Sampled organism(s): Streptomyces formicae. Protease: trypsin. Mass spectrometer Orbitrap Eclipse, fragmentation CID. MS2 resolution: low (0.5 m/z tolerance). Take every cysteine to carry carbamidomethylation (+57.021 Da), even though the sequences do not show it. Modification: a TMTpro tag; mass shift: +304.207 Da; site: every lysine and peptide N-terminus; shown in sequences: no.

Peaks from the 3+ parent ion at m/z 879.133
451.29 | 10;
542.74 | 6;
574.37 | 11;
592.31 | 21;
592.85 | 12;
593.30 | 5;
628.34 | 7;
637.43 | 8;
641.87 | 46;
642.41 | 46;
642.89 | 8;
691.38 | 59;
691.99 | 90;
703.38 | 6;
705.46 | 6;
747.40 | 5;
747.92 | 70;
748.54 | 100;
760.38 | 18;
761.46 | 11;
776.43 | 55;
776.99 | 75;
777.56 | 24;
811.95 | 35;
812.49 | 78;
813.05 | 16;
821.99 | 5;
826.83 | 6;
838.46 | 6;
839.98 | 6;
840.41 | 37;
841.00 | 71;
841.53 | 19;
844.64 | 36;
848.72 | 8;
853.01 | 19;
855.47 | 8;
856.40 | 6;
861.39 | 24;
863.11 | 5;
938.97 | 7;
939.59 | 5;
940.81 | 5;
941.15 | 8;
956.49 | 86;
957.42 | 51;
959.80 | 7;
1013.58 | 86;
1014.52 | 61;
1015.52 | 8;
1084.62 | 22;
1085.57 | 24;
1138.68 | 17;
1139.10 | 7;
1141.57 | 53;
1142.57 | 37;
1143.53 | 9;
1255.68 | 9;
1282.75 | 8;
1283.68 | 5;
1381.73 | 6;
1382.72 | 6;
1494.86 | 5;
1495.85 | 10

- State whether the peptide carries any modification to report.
  The answer is no.

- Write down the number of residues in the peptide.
  23 residues in total.

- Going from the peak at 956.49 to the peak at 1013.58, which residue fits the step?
  Measured gap 57.09 versus residue mass 57.02: a match to glycine (G).

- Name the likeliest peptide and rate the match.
  TDAITYDVVVIGAGPVGENVADR
Certainty: 99%
Runners-up: none

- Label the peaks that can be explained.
  1013.58 = y10 | 956.49 = y9 | 747.92 = b11^2 | 1014.52 = y10 iso1 | 776.43 = y16^2 or b12^2 | 1141.57 = y12 | 957.42 = y9 iso1 | 1142.57 = y12 iso1 | 840.41 = b14^2 | 811.95 = b13^2 | 1084.62 = y11 or b7 | 592.31 = b3 | 760.38 = y7 | 761.46 = y7 iso1 | 574.37 = y5 | 1282.75 = b9 | 703.38 = y6 | 705.46 = b4 | 1381.73 = b10 | 1283.68 = b9 iso1 | 1494.86 = b11 | 939.59 = y9-NH3

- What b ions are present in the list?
  b3, b4, b9, b10, b11, b13 and b14.